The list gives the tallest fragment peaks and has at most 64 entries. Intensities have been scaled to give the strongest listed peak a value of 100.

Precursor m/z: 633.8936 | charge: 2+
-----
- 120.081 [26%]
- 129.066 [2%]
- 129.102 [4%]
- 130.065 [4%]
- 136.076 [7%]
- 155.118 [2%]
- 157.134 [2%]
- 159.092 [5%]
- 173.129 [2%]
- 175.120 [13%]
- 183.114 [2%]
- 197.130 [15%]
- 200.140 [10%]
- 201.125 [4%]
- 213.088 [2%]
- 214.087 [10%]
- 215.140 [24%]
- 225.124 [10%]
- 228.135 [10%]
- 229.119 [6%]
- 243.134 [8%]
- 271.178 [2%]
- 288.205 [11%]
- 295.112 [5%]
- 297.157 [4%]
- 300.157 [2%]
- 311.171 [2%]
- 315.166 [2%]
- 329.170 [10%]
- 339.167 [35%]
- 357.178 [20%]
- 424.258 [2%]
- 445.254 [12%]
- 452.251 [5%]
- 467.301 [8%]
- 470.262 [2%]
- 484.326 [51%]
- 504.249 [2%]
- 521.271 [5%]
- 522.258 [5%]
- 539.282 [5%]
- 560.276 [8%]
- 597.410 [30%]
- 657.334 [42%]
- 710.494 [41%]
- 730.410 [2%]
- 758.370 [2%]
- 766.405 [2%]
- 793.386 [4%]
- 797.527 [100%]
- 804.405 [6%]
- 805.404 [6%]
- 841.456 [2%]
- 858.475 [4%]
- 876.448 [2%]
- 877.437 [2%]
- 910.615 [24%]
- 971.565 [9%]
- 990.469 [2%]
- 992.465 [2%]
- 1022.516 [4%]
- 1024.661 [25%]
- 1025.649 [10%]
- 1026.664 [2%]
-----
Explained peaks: 175.120 y1 +R; 288.205 y2 +I; 484.326 y4 +PV; 597.410 y5 +I; 710.494 y6 +L; 797.527 y7 +S; 910.615 y8 +L; 1024.661 y9 +N; 243.134 b2 +EI; 357.178 b3 +N; 470.262 b4 +L; 271.178 y2-17; 467.301 y4-17; 225.124 b2-18; 339.167 b3-18; 452.251 b4-18; 539.282 b5-18; 215.140 a2; 173.129 internal LS-28; 183.114 internal LS-18; 197.130 internal PV; 200.140 internal IN-28; 201.125 internal LS; 228.135 internal IN; 297.157 internal NLS-18; 315.166 internal NLS
First choice: EINLSLIPVIR (confident)
Mods: none | Molecular formula: C58H103N15O16 | Calculated monoisotopic mass: 1265.7707 Da | Error: +1.5 ppm | Cleavages seen: 8 of 10 | Neutral mass: 1265.773 Da

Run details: Proteolytic enzyme: trypsin. For these measurements the instrument was Q Exactive and fragmentation was done by HCD.